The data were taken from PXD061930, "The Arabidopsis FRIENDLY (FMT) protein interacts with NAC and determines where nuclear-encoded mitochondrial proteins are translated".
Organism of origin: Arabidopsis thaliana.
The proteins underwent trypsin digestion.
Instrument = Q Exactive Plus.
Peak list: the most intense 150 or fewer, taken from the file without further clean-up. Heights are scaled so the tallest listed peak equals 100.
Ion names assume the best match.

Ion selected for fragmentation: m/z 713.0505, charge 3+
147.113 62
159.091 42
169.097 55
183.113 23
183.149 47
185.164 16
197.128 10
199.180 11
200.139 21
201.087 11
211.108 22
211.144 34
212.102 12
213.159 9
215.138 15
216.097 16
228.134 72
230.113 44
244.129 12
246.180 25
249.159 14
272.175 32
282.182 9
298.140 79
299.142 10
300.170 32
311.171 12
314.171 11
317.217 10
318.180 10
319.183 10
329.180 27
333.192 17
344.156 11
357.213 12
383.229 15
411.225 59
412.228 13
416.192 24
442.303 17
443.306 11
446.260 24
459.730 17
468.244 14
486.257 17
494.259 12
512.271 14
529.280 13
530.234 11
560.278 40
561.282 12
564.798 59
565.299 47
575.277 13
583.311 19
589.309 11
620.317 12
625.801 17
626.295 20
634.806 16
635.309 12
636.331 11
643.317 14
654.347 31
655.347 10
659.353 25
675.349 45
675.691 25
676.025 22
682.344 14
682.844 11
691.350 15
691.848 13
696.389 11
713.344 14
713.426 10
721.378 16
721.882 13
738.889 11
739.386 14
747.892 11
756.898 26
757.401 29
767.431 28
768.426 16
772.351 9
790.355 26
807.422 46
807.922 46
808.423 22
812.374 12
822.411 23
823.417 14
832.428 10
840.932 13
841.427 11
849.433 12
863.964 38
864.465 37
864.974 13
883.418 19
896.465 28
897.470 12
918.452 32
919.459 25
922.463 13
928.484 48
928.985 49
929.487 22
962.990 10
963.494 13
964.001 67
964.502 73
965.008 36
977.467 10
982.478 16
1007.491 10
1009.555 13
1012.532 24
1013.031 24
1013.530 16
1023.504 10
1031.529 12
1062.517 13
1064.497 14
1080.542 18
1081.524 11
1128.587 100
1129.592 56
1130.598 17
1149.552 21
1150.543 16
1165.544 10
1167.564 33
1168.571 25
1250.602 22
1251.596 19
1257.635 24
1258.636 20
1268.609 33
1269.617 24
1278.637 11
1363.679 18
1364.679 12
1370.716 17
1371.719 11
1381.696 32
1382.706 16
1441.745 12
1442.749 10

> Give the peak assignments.
147.113 y1 +K, 246.180 y2 +V, 317.217 y3 +A, 446.260 y4 +E, 790.355 y7 +DND, 918.452 y8 +K, 459.730 y8^2, 1031.529 y9 +I, 1128.587 y10 +P, 564.798 y10^2, 1257.635 y11 +E, 1370.716 y12 +L, 1441.745 y13 +A, 721.378 y13^2, 756.898 y14^2 +A, 807.422 y15^2 +T, 863.964 y16^2 +L, 928.484 y17^2 +E, 964.001 y18^2 +A, 1012.532 y19^2 +P, 211.144 b2 +IP, 282.182 b3 +A, 411.225 b4 +E, 696.389 b7 +LTA, 767.431 b8 +A, 1009.555 b10 +LE, 772.351 y7-H2O, 620.317 y11-H2O^2, 747.892 y14-H2O^2, 183.149 a2, 383.229 a4, 244.129 int TAA, 298.140 int PAE, 314.171 int AEL, 357.213 int IKD, 512.271 int PAELT, 583.311 int PAELTA, 299.142 int PAE+i, 412.228 b4+i, 565.299 y10^2+i, 721.882 y13^2+i, 757.401 y14^2+i, 807.922 y15^2+i, 808.423 y15^2+2i, 864.465 y16^2+i, 864.974 y16^2+2i, 919.459 y8+i, 928.985 y17^2+i, 929.487 y17^2+2i, 964.502 y18^2+i, 965.008 y18^2+2i, 1013.031 y19^2+i, 1013.530 y19^2+2i, 1129.592 y10+i, 1130.598 y10+2i, 1258.636 y11+i, 1371.719 y12+i, 1442.749 y13+i

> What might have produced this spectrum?
1. IPAELTAALEPIKDNDEAVK, 0.99

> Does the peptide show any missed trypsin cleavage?
Missed after K13; count 1.

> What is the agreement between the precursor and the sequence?
A theoretical m/z of 713.0511 puts the error at -0.8 ppm.

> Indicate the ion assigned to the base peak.
m/z 1128.587 = y10; the last 10 residues (PIKDNDEAVK), charge 1+.

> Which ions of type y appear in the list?
y1, y2, y3, y4, y7, y8, y9, y10, y11, y12, y13, y14, y15, y16, y17, y18 and y19.